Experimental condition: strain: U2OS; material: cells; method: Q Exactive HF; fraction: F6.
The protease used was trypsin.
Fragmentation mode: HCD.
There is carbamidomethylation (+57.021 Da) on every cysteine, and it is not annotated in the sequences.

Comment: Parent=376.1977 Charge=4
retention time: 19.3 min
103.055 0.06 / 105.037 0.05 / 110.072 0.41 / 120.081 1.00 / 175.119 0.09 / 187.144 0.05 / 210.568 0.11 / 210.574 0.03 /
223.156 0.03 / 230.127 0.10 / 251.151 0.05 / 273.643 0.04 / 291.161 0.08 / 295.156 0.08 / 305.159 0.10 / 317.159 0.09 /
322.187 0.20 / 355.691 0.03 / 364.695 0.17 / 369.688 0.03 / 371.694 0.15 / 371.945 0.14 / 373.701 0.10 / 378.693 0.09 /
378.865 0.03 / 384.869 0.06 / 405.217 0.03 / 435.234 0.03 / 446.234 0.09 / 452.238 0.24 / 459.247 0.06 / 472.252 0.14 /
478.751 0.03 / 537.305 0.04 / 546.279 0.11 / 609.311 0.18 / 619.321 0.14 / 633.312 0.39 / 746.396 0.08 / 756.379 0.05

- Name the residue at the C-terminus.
  Arginine, i.e. R.

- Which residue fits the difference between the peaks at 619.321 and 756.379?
  Gap: 137.058 | Match: histidine (H) | Residue mass: 137.059

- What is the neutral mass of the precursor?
  1500.762 Da. Working: subtract the proton mass 1.00728 from the m/z, then multiply by 4.

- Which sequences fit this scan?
  1) FSRLDHLSSHFR	near certain

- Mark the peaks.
  120.081 (F immonium); 110.072 (H immonium); 633.312 (y5); 452.238 (y11^3); 322.187 (y2); 364.695 (y6-H2O^2); 371.694 (precursor-H2O^4); 472.252 (int(SRLD)); 619.321 (b5); 371.945 (precursor-H2O^4 13C); 546.279 (y4); 373.701 (y6^2); 230.127 (y3^2); 305.159 (y2-NH3); 175.119 (y1); 317.159 (y5^2); 378.693 (b6^2); 295.156 (y7^3); 746.396 (y6); 459.247 (y3); 756.379 (b6); 251.151 (int(HL)); 273.643 (y4^2); 369.688 (b6-H2O^2); 435.234 (b7^2); 478.751 (b8^2); 223.156 (int(HL-CO))

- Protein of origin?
  Zinc finger and BTB domain-containing protein 8A (ZBTB8A, Q96BR9), residues 319 to 330.

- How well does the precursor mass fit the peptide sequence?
  From the calculated m/z, 376.1969, an error of +2.1 ppm follows.

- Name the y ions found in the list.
  y1, y2, y3, y4, y5, y6, y7 and y11.

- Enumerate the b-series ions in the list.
  b5, b6, b7 and b8.